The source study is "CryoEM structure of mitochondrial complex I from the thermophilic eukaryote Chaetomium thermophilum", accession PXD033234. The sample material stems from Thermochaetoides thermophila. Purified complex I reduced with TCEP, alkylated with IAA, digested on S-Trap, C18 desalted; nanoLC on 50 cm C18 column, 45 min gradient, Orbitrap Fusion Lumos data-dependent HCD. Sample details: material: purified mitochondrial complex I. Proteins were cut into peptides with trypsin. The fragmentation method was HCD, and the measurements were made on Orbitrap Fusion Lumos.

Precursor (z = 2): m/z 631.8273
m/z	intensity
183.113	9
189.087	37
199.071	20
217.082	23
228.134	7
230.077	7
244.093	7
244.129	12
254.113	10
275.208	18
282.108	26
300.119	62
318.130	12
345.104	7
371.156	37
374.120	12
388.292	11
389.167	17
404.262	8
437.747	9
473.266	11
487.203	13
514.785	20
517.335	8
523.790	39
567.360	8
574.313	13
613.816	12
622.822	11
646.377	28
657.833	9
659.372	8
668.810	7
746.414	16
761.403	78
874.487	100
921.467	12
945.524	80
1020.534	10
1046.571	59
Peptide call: DTTALDEELKK
Confidence in the match: 99%
Modified residues: none; Chemical formula: C53H91N13O22; Calculated monoisotopic mass: 1261.6402 Da; Mass error: -0.1 ppm; Matched intensity: 80%; Bonds covered: 9 of 10; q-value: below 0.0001; From protein: Vacuolar ATP synthase subunit d-like protein (CTHT_0033890, G0S621); Residues: 137-147; Protein's organism: Chaetomium thermophilum; Residues the ladder does not order: none
Assignments: y7 at 874.487; y8 at 945.524; y6 at 761.403; b3-H2O at 300.119; y9 at 1046.571; y9^2+ at 523.790; b4-H2O at 371.156; a2 at 189.087; y5 at 646.377; b2 at 217.082; y9-H2O^2+ at 514.785; b2-H2O at 199.071; y2 at 275.208; b4 at 389.167; int. LDEE at 487.203; y10^2+ at 574.313; int. DEE at 374.120; b3 at 318.130; y3 at 388.292; precursor-H2O^2+ at 622.822; y8^2+ at 473.266; y7^2+ at 437.747; y4 at 517.335